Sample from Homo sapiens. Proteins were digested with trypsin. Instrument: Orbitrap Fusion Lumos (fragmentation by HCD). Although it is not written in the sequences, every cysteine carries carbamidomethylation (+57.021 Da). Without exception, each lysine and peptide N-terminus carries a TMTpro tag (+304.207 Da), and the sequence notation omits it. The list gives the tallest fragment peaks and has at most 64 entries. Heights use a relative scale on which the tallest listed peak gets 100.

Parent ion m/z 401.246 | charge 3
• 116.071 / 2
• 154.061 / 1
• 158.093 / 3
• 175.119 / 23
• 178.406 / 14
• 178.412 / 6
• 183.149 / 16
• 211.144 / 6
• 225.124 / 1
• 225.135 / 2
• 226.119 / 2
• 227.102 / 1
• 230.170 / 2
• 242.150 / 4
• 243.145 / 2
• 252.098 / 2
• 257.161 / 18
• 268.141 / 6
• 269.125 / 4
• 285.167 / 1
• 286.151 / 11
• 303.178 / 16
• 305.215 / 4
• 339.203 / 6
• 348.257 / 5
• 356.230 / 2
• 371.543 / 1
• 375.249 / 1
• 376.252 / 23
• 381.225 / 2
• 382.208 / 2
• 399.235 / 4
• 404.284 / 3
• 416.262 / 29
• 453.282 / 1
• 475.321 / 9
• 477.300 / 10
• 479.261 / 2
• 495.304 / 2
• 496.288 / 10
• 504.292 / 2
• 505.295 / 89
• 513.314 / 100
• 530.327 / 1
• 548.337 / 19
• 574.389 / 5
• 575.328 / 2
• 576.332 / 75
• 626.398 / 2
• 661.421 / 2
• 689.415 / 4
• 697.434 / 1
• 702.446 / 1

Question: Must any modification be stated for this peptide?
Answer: Negative.

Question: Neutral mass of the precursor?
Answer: Computed: 1200.716 Da. Method: (m/z − 1.00728) × 3.

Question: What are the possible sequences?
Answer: AEALPLQR [confident]

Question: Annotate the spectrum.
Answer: 175.119 y1, 303.178 y2, 416.262 y3, 513.314 y4, 257.161 y4++, 626.398 y5, 697.434 y6, 376.252 b1, 505.295 b2, 576.332 b3, 689.415 b4, 158.093 y1-NH3, 285.167 y2-H2O, 286.151 y2-NH3, 399.235 y3-NH3, 495.304 y4-H2O, 496.288 y4-NH3, 348.257 a1, 477.300 a2, 548.337 a3, 661.421 a4, 183.149 int LP-CO, 211.144 int LP, 242.150 int LQ, 339.203 int PLQ, 305.215 whole tag

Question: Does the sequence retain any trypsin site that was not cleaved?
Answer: Missed sites: 0.

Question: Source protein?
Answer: Integrin alpha-6 (ITGA6, P23229), residues 69 to 76.

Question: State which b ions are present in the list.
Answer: b1, b2, b3 and b4.

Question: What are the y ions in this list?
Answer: y1, y2, y3, y4, y5 and y6.